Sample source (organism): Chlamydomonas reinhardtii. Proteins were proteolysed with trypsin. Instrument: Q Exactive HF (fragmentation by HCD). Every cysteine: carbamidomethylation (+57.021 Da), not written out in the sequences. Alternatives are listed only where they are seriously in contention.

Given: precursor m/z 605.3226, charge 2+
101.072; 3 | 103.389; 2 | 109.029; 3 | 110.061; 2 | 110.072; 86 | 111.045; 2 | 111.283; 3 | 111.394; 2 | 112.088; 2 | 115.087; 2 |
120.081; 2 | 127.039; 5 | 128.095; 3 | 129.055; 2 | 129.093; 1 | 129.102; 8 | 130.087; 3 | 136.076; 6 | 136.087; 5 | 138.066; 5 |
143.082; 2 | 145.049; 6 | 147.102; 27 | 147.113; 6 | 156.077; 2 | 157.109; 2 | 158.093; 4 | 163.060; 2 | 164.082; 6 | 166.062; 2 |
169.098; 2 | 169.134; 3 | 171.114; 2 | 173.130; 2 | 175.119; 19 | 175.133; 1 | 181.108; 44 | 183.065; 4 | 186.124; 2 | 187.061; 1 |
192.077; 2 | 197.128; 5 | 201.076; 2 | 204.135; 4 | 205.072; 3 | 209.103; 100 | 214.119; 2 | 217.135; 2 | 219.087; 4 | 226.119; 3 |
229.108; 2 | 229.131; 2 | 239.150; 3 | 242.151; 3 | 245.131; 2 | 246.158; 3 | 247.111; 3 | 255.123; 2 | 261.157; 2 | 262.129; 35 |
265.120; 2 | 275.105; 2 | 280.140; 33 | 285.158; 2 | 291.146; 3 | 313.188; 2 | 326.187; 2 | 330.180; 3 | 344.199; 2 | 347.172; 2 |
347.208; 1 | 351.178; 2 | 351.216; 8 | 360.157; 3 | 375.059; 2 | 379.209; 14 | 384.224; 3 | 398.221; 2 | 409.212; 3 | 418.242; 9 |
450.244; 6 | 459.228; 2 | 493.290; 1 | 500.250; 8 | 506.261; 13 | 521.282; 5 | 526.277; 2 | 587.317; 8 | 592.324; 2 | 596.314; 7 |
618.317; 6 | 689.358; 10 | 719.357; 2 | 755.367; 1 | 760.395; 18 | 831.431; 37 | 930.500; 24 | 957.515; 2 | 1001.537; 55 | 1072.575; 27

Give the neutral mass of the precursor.
Neutral mass: 1208.631 Da; formula: (m/z − 1.00728) × 2.

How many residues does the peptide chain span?
The peptide has 13 residues.

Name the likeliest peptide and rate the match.
- HAAVAAAAEATAR (0.99)

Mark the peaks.
110.072 -> imm(H), 112.088 -> imm(R-NH3), 115.087 -> int(AA-CO), 143.082 -> int(AA), 157.109 -> y1-H2O, 158.093 -> y1-NH3, 171.114 -> int(AV), 175.119 -> y1, 181.108 -> a2, 209.103 -> b2, 214.119 -> int(AAA), 229.131 -> y2-NH3, 242.151 -> int(AAV), 246.158 -> y2, 262.129 -> b3-H2O, 280.140 -> b3, 285.158 -> int(AAAA), 313.188 -> int(AAVA), 330.180 -> y3-NH3, 351.216 -> a4, 379.209 -> b4, 418.242 -> y4, 450.244 -> b5, 493.290 -> a6, 521.282 -> b6, 592.324 -> b7, 596.314 -> parent-H2O++, 618.317 -> y6, 689.358 -> y7, 760.395 -> y8, 831.431 -> y9, 930.500 -> y10, 1001.537 -> y11, 1072.575 -> y12

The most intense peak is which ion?
At m/z 209.103 the ion is b2, which denotes the first 2 residues (HA), charge 1+.

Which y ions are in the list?
y1, y2, y4, y6, y7, y8, y9, y10, y11 and y12.

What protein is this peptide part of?
Cilia- and flagella-associated protein 54 (CFAP54, A8J666), residues 1317 to 1329 (not unique: other genes encoding it, 1).

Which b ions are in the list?
b2, b3, b4, b5, b6 and b7.